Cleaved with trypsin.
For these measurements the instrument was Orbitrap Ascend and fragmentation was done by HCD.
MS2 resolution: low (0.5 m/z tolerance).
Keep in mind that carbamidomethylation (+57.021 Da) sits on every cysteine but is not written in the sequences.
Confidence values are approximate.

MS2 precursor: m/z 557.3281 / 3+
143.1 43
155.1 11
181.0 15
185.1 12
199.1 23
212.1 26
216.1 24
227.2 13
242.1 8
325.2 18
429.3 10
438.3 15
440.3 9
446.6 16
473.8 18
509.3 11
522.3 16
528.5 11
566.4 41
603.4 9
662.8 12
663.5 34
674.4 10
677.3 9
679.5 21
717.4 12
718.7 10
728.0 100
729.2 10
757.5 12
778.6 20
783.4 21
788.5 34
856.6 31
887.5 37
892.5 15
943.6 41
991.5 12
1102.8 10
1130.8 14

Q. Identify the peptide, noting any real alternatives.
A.
* SQEGR(+10)PVQVIGALIGK(+8) 0.99

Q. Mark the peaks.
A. {"155.1": "y1", "199.1": "b2-NH3", "212.1": "y2", "216.1": "b2", "325.2": "y3", "438.3": "y4", "446.6": "b8^2", "509.3": "y5", "528.5": "y15^3", "566.4": "y6", "663.5": "y13^2", "679.5": "y7", "728.0": "y14^2", "778.6": "y8", "892.5": "b8", "991.5": "b9", "1102.8": "y11"}

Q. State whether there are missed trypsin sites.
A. None were missed.